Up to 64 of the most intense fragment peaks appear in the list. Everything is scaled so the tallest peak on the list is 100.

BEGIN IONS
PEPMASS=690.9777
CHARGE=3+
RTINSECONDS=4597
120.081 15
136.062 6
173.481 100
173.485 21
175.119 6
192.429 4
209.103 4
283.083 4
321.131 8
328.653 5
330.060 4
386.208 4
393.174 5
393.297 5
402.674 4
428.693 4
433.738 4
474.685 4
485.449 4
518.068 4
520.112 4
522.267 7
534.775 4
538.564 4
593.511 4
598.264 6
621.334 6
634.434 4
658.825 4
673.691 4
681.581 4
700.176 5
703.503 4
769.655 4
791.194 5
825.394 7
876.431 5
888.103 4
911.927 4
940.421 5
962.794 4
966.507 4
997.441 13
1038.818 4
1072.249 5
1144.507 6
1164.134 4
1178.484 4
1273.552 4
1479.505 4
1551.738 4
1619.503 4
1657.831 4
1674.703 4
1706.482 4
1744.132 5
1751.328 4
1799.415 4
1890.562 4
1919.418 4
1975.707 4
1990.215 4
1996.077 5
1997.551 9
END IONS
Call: QAQQEAEAAFGN(deam)GAVYMER
ID confidence: very likely, 90%
Formula: C87H131N25O32S | Bond coverage: 6 of 18 | Source protein: Biotin carboxylase (CHLRE_08g359350v5, A0A2K3DGE7) | Species: Chlamydomonas reinhardtii | Neutral mass: 2069.911 Da
Fragment assignments: 120.081 = immonium F, 997.441 = y9, 825.394 = y7, 598.264 = y4, 175.119 = y1, 1144.507 = y10, 940.421 = y8

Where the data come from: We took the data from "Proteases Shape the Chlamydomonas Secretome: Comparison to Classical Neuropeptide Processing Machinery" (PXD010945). Taxon: Chlamydomonas reinhardtii. Recorded for this sample: material: soluble secretome of mating gametes; extract: SDS-PAGE gel slice, tryptic digest. The protease here was trypsin. Measured on Orbitrap Fusion (HCD).